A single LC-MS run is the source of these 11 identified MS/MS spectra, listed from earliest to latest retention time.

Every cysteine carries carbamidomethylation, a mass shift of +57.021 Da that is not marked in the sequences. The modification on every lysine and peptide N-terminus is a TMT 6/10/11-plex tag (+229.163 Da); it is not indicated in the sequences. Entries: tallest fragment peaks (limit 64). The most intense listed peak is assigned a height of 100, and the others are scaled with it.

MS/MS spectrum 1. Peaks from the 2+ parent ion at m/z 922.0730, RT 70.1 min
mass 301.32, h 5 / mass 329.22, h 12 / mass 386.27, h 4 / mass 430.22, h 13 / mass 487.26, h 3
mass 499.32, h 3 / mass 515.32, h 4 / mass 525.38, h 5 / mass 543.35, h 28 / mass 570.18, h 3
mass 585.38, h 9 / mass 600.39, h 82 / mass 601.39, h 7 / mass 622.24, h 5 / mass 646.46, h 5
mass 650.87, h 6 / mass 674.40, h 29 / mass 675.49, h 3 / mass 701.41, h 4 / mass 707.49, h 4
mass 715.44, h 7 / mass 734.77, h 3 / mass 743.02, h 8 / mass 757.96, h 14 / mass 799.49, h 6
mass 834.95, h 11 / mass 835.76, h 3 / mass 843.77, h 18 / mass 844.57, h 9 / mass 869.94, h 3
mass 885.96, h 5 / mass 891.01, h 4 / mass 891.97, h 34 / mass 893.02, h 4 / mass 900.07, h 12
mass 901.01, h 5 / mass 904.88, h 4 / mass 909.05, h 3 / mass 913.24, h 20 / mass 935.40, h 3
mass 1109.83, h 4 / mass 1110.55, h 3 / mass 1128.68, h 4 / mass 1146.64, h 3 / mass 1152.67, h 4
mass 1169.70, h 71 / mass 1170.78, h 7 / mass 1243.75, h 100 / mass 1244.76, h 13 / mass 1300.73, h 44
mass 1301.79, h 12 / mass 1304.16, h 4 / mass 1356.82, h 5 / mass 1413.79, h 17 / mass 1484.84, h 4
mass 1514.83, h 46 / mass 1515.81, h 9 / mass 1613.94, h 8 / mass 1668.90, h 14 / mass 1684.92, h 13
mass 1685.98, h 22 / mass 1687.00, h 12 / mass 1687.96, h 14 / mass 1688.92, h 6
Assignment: VTIMPKDIQLAR
Confidence: confident
Next best: -
Assignments: a1 301.32 | b1 329.22 | b2 430.22 | y4 487.26 | a3 515.32 | b3-H2O 525.38 | b3 543.35 | y8 2+ 585.38 | y5 600.39 | y5 M+1 601.39 | a4 646.46 | y9 2+ 650.87 | b4 674.40 | b4 M+1 675.49 | y10 2+ 707.49 | y6 715.44 | y11 2+ 757.96 | b10 2+ 799.49 | b11 2+ 834.95 | parent-H2O 2+ 913.24 | b6 1128.68 | y8-NH3 1152.67 | y8 1169.70 | y8 M+1 1170.78 | b7 1243.75 | b7 M+1 1244.76 | y9 1300.73 | y9 M+1 1301.79 | b8 1356.82 | y10 1413.79 | b9 1484.84 | y11 1514.83 | y11 M+1 1515.81 | b11 1668.90

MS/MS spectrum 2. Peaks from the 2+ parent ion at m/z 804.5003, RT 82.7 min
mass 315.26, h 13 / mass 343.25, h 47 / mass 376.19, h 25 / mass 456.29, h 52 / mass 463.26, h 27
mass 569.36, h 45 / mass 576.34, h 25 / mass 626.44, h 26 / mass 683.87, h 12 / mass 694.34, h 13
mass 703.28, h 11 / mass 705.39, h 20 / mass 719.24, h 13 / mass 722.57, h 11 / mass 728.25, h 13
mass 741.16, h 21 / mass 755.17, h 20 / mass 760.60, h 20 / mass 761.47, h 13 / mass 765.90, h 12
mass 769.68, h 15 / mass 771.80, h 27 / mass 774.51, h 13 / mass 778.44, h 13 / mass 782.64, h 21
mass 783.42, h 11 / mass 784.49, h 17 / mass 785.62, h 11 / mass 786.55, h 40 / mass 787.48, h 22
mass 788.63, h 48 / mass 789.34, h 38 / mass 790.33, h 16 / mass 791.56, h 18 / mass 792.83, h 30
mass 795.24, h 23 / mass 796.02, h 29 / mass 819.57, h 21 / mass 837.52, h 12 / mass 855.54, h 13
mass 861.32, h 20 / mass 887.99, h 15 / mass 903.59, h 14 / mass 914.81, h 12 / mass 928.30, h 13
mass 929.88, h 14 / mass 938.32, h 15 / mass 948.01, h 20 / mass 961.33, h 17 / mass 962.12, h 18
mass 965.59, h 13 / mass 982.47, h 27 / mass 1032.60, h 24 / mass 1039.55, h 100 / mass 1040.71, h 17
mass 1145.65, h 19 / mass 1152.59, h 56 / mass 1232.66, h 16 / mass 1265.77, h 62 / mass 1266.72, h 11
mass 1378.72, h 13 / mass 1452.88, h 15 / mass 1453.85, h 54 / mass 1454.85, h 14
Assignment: LLLGYNEISK
Confidence: confident
Next best: -
Assignments: a1 315.26 | b1 343.25 | y1 376.19 | b2 456.29 | y2 463.26 | b3 569.36 | y3 576.34 | b4 626.44 | y4 705.39 | b5 789.34 | b5 M+1 790.33 | y5 819.57 | b6 903.59 | y6 982.47 | b7 1032.60 | y7 1039.55 | y7 M+1 1040.71 | b8 1145.65 | y8 1152.59 | b9 1232.66 | y9 1265.77 | y9 M+1 1266.72

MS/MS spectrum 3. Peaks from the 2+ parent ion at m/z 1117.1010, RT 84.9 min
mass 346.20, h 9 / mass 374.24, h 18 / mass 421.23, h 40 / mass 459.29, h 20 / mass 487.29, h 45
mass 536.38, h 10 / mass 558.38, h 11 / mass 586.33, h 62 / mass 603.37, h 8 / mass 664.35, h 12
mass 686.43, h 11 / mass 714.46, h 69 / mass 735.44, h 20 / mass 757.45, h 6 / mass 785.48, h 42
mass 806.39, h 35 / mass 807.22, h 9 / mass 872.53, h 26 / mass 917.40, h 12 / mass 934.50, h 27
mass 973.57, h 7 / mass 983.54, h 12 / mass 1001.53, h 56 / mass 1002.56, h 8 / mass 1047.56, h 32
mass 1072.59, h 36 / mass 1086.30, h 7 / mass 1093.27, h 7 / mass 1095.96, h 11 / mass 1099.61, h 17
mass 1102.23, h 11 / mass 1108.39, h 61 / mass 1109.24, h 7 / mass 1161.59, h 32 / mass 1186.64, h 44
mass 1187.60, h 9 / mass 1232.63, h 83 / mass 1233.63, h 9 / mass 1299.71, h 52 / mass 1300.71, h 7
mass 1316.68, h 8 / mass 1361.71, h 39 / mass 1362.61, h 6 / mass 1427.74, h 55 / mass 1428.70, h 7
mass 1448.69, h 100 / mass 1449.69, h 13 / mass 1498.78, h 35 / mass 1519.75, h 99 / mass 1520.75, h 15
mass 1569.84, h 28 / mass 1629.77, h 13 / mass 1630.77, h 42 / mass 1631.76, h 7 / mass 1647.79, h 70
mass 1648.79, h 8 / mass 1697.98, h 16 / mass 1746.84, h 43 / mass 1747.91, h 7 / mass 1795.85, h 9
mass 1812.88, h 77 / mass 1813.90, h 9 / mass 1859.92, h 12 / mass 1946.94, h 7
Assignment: GSLVQASEANLQAAQDFVR
Confidence: confident
Next best: -
Assignments: a2 346.20 | b2 374.24 | y3 421.23 | a3 459.29 | b3 487.29 | y4 536.38 | a4 558.38 | b4 586.33 | y5 664.35 | a5 686.43 | b5 714.46 | y6 735.44 | a6 757.45 | b6 785.48 | y7 806.39 | y7 M+1 807.22 | b7 872.53 | y8-NH3 917.40 | y8 934.50 | a8 973.57 | b8-H2O 983.54 | b8 1001.53 | b8 M+1 1002.56 | y9 1047.56 | b9 1072.59 | parent-H2O 2+ 1108.39 | y10 1161.59 | b10 1186.64 | b10 M+1 1187.60 | y11 1232.63 | y11 M+1 1233.63 | b11 1299.71 | b11 M+1 1300.71 | y12 1361.71 | y12 M+1 1362.61 | b12 1427.74 | b12 M+1 1428.70 | y13 1448.69 | y13 M+1 1449.69 | b13 1498.78 | y14 1519.75 | y14 M+1 1520.75 | b14 1569.84 | y15-H2O 1629.77 | y15-NH3 1630.77 | y15-NH3 M+1 1631.76 | y15 1647.79 | y15 M+1 1648.79 | b15 1697.98 | y16 1746.84 | y16 M+1 1747.91 | b16-NH3 1795.85 | b16 1812.88 | b16 M+1 1813.90 | y17 1859.92 | y18 1946.94

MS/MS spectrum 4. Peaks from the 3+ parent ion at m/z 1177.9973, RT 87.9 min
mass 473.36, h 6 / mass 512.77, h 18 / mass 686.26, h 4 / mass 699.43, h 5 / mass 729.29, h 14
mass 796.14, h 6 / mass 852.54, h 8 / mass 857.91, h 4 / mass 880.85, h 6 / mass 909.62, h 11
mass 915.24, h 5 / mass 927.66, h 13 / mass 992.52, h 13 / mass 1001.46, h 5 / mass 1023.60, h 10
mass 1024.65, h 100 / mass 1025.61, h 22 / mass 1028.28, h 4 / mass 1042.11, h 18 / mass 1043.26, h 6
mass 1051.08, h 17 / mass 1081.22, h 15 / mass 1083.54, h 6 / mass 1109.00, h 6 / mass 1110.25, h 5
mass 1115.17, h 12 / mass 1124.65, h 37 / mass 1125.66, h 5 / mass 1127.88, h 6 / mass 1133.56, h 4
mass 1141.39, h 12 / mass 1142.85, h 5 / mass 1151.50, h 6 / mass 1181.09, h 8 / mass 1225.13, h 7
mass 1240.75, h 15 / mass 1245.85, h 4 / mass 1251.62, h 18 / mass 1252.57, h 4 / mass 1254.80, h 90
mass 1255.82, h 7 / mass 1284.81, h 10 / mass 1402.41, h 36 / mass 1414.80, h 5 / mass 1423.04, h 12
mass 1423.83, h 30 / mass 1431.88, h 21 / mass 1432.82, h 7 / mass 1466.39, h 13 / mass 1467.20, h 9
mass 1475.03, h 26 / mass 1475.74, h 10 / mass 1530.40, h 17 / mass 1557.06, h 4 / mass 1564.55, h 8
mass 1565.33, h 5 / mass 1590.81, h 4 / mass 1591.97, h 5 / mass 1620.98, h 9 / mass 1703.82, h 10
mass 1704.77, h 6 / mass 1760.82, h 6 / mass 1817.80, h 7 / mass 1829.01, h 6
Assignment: THTCPPCPAPELLGGPSVFLFPPKPK
Confidence: confident
Next best: -
Assignments: y2 473.36 | y5 2+ 512.77 | b4 729.29 | b13 2+ 852.54 | b14 2+ 880.85 | b15 2+ or y4-H2O 909.62 | y13 2+ 915.24 | y4 927.66 | b17-H2O 2+ 992.52 | b17 2+ 1001.46 | y5 1024.65 | y5 M+1 1025.61 | y15 2+ 1028.28 | b18-H2O 2+ 1042.11 | b18 2+ 1051.08 | b7 1083.54 | b19 2+ 1124.65 | y17 2+ 1141.39 | b20 2+ 1181.09 | y19 2+ 1225.13 | b9 1251.62 | b9 M+1 1252.57 | b21 2+ 1254.80 | y7 1284.81 | y22 2+ 1402.41 | y8-NH3 1414.80 | y8 1431.88 | y8 M+1 1432.82 | b24 2+ 1530.40 | b12 1590.81 | b12 M+1 1591.97 | b13 1703.82 | b13 M+1 1704.77 | b14 1760.82 | b15 1817.80 | y13 1829.01

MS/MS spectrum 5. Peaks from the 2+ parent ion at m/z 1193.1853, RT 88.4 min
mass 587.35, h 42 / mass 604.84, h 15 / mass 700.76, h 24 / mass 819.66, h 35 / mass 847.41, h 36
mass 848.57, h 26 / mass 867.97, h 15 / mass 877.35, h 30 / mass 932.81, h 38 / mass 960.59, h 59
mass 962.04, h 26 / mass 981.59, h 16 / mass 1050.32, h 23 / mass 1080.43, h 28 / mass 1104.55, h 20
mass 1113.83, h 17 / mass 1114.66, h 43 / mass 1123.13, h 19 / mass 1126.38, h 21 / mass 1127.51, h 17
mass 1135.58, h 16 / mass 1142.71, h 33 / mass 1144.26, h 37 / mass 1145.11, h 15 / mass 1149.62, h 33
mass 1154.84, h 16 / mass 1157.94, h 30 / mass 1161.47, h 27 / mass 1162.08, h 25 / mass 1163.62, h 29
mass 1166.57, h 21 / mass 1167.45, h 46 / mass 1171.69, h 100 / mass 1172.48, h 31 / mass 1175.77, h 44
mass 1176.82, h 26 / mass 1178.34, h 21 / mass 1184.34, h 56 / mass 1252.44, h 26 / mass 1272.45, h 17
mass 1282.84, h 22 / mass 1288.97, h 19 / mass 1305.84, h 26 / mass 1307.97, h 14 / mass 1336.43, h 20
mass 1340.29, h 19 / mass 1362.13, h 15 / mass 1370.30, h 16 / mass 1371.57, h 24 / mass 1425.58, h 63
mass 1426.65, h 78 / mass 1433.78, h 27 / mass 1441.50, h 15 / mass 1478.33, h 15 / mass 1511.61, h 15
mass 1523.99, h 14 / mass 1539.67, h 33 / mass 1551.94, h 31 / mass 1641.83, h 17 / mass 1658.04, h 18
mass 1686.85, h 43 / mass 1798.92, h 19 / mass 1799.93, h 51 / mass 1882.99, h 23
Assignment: KLFIGGLSFETTEESLR
Confidence: fairly confident
Next best: -
Assignments: b1 587.35 | a3 819.66 | b3 847.41 | b4 960.59 | parent-H2O 2+ 1184.34 | y13 1425.58 | y16 1798.92

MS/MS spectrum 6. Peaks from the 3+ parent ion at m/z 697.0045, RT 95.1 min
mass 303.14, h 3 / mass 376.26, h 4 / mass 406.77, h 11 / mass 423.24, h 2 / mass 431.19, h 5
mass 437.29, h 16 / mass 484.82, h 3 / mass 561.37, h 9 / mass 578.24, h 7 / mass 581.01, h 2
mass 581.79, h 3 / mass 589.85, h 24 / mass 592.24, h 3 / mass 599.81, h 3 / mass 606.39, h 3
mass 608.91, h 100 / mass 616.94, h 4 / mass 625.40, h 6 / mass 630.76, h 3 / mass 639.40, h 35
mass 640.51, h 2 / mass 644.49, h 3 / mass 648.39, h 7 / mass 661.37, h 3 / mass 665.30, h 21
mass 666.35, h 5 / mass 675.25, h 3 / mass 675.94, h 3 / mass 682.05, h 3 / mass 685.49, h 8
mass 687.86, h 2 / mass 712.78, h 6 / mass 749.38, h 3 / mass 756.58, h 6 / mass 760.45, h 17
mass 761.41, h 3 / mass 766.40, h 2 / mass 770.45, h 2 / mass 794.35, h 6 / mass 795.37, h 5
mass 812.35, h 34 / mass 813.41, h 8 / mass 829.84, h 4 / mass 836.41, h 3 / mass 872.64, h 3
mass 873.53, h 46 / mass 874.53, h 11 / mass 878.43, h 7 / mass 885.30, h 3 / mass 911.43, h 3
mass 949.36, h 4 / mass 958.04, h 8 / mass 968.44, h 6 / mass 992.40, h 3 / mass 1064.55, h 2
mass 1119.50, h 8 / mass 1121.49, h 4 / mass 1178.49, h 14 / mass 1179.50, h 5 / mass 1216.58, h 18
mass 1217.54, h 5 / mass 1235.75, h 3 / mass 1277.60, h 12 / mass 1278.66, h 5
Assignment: FWWENEGVFSM[Oxidation]QQR
Confidence: confident
Next best: -
Assignments: y2 303.14 | y6 2+ 406.77 | y3 431.19 | y8 2+ 484.82 | b6 2+ or y4-NH3 561.37 | y4 578.24 | b7 2+ 589.85 | y10 2+ 606.39 | b8 2+ 639.40 | y5 665.30 | y5 M+1 666.35 | b9 2+ 712.78 | b3 749.38 | y6-H2O 794.35 | y6 812.35 | y6 M+1 813.41 | b11 2+ 829.84 | b4 878.43 | y7 911.43 | b13 2+ 958.04 | y8 968.44 | b5 992.40 | b6 1121.49 | b7 1178.49 | b7 M+1 1179.50 | b8 1277.60 | b8 M+1 1278.66

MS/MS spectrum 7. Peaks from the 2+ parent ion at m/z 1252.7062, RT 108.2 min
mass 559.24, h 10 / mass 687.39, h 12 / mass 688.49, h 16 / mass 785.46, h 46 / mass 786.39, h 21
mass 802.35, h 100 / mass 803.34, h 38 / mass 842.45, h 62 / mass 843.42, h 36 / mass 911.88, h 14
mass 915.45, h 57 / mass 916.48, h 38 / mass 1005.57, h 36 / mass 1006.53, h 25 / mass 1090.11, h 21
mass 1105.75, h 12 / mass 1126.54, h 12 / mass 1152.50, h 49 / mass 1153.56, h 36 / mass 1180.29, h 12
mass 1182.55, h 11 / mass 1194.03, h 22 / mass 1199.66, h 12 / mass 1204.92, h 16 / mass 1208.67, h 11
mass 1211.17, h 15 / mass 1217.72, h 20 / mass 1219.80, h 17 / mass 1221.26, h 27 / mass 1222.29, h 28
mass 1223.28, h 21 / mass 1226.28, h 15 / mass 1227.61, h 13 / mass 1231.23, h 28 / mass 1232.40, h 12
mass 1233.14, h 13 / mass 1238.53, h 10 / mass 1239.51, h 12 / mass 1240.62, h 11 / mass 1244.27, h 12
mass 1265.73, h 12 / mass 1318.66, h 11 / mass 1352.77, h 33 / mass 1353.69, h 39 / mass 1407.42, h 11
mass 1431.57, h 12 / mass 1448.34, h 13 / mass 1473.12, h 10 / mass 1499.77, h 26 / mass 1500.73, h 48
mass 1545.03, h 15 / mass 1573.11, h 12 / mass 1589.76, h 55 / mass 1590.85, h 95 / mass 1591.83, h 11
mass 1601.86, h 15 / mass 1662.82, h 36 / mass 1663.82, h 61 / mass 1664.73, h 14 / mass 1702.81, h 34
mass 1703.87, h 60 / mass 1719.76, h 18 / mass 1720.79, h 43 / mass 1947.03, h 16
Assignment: SLEGADLPNLLFYGPPGTGK
Confidence: confident
Next best: -
Assignments: b3 559.24 | b5 687.39 | y5 688.49 | y6 785.46 | y6 M+1 786.39 | b6 802.35 | b6 M+1 803.34 | y7 842.45 | y7 M+1 843.42 | b7 915.45 | b7 M+1 916.48 | y8 1005.57 | y8 M+1 1006.53 | b9 1126.54 | y9 1152.50 | y9 M+1 1153.56 | b10 1239.51 | b10 M+1 1240.62 | y10 1265.73 | b11 1352.77 | b12 1499.77 | y13 1589.76 | b13 1662.82 | y14 1702.81 | b14 1719.76

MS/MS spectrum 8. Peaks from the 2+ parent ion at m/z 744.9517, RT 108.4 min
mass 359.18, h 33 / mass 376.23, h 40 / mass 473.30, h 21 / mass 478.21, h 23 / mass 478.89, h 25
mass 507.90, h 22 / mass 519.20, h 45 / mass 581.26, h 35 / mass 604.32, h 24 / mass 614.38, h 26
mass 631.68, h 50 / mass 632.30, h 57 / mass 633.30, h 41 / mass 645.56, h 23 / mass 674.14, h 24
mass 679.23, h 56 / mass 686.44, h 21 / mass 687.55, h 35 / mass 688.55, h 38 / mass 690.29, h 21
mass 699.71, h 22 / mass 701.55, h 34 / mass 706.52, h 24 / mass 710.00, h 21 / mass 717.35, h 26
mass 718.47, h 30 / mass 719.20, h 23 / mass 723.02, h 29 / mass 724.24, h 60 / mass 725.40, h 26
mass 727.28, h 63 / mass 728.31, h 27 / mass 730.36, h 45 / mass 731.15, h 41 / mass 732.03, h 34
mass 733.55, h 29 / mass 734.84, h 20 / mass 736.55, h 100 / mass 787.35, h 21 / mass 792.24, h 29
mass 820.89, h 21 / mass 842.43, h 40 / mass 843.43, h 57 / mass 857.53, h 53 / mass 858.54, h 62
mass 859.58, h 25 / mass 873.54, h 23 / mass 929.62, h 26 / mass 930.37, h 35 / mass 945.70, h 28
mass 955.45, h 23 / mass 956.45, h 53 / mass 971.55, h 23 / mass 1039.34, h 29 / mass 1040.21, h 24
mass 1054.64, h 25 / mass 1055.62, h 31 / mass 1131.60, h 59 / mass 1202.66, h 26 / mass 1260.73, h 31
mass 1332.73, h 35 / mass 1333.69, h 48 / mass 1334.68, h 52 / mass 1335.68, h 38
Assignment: ECLPLIVFLR
Confidence: fairly confident
Next best: -
Assignments: b1 359.18 | b2 519.20 | a3 604.32 | b3-H2O 614.38 | b3 632.30 | b5 842.43 | y7 857.53 | b6 955.45 | b7 1054.64

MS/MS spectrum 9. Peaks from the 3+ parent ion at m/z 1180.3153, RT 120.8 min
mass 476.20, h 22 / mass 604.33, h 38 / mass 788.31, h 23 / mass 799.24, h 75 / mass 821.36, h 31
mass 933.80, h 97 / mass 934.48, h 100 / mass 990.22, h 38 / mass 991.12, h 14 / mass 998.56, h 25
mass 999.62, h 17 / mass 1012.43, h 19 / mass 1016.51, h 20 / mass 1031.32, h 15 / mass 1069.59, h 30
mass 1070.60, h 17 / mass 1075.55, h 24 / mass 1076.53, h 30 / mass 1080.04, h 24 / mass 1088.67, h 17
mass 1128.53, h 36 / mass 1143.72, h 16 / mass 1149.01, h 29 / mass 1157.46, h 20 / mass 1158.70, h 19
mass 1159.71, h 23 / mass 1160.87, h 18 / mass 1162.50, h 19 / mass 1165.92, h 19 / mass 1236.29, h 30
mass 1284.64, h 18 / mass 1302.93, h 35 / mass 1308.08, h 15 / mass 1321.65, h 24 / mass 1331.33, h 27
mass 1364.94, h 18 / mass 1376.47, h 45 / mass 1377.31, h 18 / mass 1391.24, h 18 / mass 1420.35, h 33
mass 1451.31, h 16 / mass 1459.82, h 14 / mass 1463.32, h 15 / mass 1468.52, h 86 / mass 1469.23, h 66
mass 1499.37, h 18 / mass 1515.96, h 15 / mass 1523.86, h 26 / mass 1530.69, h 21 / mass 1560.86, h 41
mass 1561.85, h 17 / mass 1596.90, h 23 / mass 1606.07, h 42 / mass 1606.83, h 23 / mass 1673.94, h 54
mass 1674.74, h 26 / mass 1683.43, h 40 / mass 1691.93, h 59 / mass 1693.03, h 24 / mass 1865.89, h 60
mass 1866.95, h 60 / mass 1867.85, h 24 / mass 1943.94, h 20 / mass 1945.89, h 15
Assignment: VFQPSPLASQFELPGDFFNLTAEEIKR
Confidence: fairly confident
Next best: -
Assignments: b2 476.20 | b3 604.33 | b5 788.31 | y11 2+ 799.24 | y14 2+ 933.80 | y15 2+ 990.22 | b7 998.56 | b7 M+1 999.62 | b8 1069.59 | b8 M+1 1070.60 | y7 1075.55 | y17 2+ 1128.53 | b10 1284.64 | y9 1302.93 | y22 2+ 1376.47 | y24 2+ 1468.52 | b12 1560.86 | b12 M+1 1561.85 | y11 1596.90 | y26 2+ 1606.07 | b13 1673.94 | b13 M+1 1674.74 | y14 1865.89 | y14 M+1 1866.95

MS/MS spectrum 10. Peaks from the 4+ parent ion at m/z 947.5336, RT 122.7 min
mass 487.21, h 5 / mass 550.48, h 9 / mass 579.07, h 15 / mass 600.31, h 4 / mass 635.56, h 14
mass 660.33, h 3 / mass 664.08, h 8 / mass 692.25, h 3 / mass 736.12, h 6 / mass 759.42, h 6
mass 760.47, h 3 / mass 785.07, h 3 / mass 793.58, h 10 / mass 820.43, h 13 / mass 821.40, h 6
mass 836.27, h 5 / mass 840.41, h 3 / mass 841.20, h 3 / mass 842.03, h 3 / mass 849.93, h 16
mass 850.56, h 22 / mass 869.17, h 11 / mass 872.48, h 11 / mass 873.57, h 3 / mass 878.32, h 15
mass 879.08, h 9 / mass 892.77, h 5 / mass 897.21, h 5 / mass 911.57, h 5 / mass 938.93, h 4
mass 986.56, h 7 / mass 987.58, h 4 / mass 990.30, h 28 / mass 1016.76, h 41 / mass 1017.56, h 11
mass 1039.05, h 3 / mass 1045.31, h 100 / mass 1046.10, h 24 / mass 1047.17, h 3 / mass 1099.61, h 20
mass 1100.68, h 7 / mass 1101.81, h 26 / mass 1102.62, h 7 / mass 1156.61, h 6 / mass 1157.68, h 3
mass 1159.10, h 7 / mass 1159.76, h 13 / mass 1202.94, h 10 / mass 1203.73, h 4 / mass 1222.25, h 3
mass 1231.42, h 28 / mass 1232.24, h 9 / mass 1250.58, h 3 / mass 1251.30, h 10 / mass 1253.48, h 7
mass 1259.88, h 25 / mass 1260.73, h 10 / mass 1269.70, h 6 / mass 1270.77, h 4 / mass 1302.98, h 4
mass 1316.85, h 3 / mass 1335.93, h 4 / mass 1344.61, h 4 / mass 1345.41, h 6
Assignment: TITDVINIGIGGSDLGPLMVTEALKPYSSGGPR
Confidence: fairly confident
Next best: -
Assignments: b8 2+ 550.48 | b9 2+ 579.07 | b10 2+ 635.56 | b4 660.33 | b5 759.42 | b5 M+1 760.47 | b14 2+ 793.58 | y8 820.43 | y8 M+1 821.40 | b15 2+ 849.93 | b6 872.48 | b6 M+1 873.57 | b7 986.56 | b7 M+1 987.58 | y17 2+ 1016.76 | y18 2+ 1045.31 | b8 1099.61 | b8 M+1 1100.68 | y19 2+ 1101.81 | b9 1156.61 | b9 M+1 1157.68 | y20 2+ 1159.10 | y21 2+ 1202.94 | y22 2+ 1231.42 | y23 2+ 1259.88 | b10 1269.70 | b10 M+1 1270.77

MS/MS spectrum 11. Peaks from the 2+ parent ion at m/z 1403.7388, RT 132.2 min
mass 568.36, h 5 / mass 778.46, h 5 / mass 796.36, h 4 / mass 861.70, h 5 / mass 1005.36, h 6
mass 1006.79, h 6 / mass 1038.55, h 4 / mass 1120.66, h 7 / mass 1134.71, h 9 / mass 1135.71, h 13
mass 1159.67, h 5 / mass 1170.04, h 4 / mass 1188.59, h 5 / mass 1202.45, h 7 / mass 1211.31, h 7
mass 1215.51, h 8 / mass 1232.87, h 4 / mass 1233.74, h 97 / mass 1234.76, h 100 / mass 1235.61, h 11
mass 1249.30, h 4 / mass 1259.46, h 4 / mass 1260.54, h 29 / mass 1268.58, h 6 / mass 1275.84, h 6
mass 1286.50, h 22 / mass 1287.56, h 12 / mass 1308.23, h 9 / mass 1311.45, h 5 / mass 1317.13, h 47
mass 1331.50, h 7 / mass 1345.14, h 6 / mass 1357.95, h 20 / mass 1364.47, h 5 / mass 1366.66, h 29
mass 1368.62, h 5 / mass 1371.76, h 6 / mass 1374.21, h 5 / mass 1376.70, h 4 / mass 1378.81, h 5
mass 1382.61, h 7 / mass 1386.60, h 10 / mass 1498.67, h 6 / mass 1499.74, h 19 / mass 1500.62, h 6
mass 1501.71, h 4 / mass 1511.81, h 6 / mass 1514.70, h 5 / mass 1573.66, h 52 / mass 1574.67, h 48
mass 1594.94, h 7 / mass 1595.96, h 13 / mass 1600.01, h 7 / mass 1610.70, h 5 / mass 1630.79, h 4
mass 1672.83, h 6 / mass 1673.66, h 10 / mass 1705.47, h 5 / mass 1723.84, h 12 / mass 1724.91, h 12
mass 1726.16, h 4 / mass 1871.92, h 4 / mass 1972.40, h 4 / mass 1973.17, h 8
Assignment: LGPAPLNLEVPTYEFTSDDMVIVG
Confidence: fairly confident
Next best: -
Assignments: b4 568.36 | b6 778.46 | b9 1134.71 | b10 1233.74 | y14 1573.66 | y14 M+1 1574.67 | b13 1594.94 | y15 1672.83 | b14 1723.84 | b14 M+1 1724.91

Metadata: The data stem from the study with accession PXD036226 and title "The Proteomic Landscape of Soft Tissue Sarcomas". The sample derives from Homo sapiens. Digestion: trypsin. Tandem mass spectra were obtained on Orbitrap Fusion Lumos by means of CID fragmentation. Fragment masses are of low resolution, good to about 0.5 m/z.